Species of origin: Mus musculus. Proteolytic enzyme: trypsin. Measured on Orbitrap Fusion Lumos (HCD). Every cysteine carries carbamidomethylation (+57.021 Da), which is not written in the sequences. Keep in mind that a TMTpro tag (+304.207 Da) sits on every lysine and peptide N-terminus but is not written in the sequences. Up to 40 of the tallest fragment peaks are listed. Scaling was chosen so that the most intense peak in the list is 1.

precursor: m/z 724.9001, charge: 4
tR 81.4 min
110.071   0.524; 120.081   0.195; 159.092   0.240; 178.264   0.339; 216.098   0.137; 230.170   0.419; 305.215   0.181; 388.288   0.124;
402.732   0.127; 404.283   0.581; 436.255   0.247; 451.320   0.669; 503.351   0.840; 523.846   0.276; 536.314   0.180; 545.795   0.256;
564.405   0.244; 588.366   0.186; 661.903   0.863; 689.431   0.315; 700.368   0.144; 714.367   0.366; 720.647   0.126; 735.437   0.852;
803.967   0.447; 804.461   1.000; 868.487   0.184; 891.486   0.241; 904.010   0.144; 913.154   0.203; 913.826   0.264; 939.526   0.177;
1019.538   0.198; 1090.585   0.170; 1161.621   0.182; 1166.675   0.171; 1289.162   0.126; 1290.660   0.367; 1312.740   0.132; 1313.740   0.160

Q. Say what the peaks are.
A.
| m/z | ion |
|---|---|
| 110.071 | imm(H) |
| 120.081 | imm(F) |
| 159.092 | imm(W) |
| 216.098 | internal SQ |
| 305.215 | intact tag |
| 404.283 | b1 |
| 451.320 | y1 |
| 503.351 | b2 |
| 523.846 | y3(2+) |
| 536.314 | y7(3+) |
| 588.366 | y4(2+) |
| 661.903 | y5(2+) |
| 689.431 | b3 |
| 714.367 | b10(2+) |
| 720.647 | precursor-NH3(4+) |
| 735.437 | y6(2+) |
| 803.967 | y7(2+) |
| 804.461 | b4 |
| 868.487 | y8(2+) |
| 891.486 | b5 |
| 904.010 | y9(2+) |
| 939.526 | y10(2+) |
| 1090.585 | b7 |
| 1161.621 | b8 |
| 1290.660 | b9 |

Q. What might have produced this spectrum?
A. VVWDSQAAEHFFEYKK 99%

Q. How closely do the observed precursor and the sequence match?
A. m/z (calc) = 724.9008; error = -1.0 ppm.

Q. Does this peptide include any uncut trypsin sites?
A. 1, located after K15.